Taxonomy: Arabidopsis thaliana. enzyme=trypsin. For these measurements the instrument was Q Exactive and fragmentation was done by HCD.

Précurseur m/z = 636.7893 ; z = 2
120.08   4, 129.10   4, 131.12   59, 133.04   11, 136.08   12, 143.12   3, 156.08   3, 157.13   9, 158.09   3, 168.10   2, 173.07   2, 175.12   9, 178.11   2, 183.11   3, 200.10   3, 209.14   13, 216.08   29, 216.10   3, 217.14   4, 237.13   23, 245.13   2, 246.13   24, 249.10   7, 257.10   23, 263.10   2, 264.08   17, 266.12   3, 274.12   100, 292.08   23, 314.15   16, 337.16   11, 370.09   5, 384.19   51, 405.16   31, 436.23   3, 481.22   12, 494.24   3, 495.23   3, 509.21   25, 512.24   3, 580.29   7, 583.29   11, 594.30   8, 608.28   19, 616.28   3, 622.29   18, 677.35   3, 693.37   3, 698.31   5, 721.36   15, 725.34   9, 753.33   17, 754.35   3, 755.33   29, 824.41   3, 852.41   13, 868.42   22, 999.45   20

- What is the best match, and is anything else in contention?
  IC[Carbamidomethyl]MLGDAQHVE (prob. 0.99)

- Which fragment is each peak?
  384.19 → y3
512.24 → y4
583.29 → y5
698.31 → y6
755.33 → y7
868.42 → y8
999.45 → y9
274.12 → b2
405.16 → b3
494.24 → y4-H2O
246.13 → a2
337.16 → int AQH
436.23 → int AQHV
133.04 → immonium C(cam)

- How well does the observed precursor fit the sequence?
  Expected m/z 636.7892; deviation +0.2 ppm.

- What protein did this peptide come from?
  Large ribosomal subunit protein uL1z (RPL10AA, Q8VZB9), residues 64 to 74 (other genes whose proteins hold it: 2).

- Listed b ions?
  b2 and b3.